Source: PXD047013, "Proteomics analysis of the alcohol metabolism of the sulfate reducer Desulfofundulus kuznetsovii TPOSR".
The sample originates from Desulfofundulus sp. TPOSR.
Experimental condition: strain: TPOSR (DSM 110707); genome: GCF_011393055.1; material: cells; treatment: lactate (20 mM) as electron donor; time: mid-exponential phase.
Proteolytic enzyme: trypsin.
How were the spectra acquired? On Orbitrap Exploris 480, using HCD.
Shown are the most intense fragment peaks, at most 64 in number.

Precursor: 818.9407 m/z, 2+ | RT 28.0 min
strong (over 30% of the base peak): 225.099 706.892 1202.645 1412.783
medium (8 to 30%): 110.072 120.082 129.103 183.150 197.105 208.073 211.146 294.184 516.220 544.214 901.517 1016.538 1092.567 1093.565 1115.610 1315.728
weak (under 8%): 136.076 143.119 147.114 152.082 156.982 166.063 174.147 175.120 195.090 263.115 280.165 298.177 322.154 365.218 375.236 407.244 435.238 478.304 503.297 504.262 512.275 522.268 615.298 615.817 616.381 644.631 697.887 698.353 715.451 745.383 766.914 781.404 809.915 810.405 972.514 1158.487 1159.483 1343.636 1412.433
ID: SHPLSVDGEVLQSIR [almost certain, 99%]
Intensity explained: 70%
Bonds covered: 11 of 14
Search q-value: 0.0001
Measured neutral mass: 1635.867 Da
Stretches of unproven order: S1-H2, G8-E9, S13-I14
Assignments:
y1	175.120
y3	375.236
y4	503.297
y5	616.381
y6	715.451
y8	901.517
y9	1016.538
y10	1115.610
y11	1202.645
y12	1315.728
y13	1412.783
y13^2	706.892
b2	225.099
b3	322.154
b4	435.238
b5	522.268
y13-18^2	697.887
y14-17^2	766.914
b5-18	504.262
a2	197.105
a4	407.244
int. PL-28	183.150
int. PL	211.146
int. PLS-18	280.165
int. PLS	298.177
int. PLSVD	512.275
imm(H)	110.072